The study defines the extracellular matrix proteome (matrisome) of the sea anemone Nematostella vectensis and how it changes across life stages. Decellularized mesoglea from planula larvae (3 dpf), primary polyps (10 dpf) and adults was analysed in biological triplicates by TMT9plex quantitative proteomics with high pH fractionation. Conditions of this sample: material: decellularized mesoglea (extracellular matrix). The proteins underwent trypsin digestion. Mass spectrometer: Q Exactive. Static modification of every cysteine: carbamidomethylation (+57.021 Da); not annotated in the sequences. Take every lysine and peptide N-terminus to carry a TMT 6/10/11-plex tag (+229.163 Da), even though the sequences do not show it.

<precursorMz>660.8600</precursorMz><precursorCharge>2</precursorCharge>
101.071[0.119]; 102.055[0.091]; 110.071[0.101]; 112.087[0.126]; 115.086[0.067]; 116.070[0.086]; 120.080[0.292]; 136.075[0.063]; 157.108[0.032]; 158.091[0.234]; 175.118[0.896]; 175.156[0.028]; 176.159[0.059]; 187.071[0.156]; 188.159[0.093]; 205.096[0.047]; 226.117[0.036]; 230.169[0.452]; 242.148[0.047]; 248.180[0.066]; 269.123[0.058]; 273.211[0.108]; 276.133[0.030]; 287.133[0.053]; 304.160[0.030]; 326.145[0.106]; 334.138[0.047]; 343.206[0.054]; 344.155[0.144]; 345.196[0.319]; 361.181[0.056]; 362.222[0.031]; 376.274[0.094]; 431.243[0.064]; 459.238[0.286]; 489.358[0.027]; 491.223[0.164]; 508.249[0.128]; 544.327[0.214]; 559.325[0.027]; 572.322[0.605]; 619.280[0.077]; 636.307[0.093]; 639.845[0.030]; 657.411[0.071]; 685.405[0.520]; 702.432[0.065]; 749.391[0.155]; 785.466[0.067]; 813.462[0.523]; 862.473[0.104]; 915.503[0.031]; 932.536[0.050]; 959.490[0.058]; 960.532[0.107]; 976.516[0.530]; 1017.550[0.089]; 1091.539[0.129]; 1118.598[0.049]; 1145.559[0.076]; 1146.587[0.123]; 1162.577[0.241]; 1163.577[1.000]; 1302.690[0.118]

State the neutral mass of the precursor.
1319.705 Da, calculated as (m/z − 1.00728) × 2.

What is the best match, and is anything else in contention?
DNLLQFGER
Posterior probability: 99%

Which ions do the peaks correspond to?
101.071 (imm(Q)) | 102.055 (imm(E)) | 112.087 (imm(R-NH3)) | 120.080 (imm(F)) | 157.108 (y1-H2O) | 158.091 (y1-NH3) | 175.118 (y1) | 187.071 (internal GE) | 205.096 (internal FG) | 230.169 (whole tag) | 242.148 (internal LQ) | 276.133 (internal QF) | 287.133 (y2-NH3) | 304.160 (y2) | 334.138 (internal FGE) | 344.155 (y3-NH3) | 345.196 (b1) | 361.181 (y3) | 431.243 (a2) | 459.238 (b2) | 491.223 (y4-NH3) | 508.249 (y4) | 544.327 (a3) | 572.322 (b3) | 619.280 (y5-NH3) | 636.307 (y5) | 657.411 (a4) | 685.405 (b4) | 749.391 (y6) | 785.466 (a5) | 813.462 (b5) | 862.473 (y7) | 932.536 (a6) | 959.490 (y8-NH3) | 960.532 (b6) | 976.516 (y8) | 1017.550 (b7) | 1118.598 (a8) | 1146.587 (b8)

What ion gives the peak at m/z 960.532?
The signal at m/z 960.532 corresponds to b6, namely the first 6 residues (DNLLQF), charge 1+.

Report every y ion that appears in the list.
y1, y2, y3, y4, y5, y6, y7 and y8.

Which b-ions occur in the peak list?
b1, b2, b3, b4, b5, b6, b7 and b8.